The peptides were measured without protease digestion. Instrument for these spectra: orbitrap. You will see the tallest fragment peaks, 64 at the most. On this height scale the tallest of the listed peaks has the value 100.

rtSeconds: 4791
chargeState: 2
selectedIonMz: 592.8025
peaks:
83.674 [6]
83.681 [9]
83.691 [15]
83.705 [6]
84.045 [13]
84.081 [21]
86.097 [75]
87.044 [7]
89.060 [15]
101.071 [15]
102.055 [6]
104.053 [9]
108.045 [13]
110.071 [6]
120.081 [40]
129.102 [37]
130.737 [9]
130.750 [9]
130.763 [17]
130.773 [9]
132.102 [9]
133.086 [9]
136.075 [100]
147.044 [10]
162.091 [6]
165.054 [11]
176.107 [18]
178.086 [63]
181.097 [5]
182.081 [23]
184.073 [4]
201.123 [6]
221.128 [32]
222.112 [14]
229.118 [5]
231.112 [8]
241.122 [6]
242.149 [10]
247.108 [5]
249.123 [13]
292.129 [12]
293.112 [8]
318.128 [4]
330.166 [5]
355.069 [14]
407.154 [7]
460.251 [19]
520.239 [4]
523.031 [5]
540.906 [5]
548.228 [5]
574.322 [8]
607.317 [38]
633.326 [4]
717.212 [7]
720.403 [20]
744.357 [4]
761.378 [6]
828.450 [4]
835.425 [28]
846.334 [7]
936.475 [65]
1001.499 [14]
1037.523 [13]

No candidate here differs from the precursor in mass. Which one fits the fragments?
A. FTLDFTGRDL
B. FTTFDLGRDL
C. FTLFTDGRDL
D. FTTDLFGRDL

D

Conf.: 0.99
Assignments:
132.10 y1
460.25 y4
607.32 y5
720.40 y6
835.43 y7
936.48 y8
1037.52 y9
249.12 b2
229.12 y2-H2O
231.11 b2-H2O
221.13 a2
318.13 int TTD
330.17 int TDL
86.10 immonium L/I
120.08 immonium F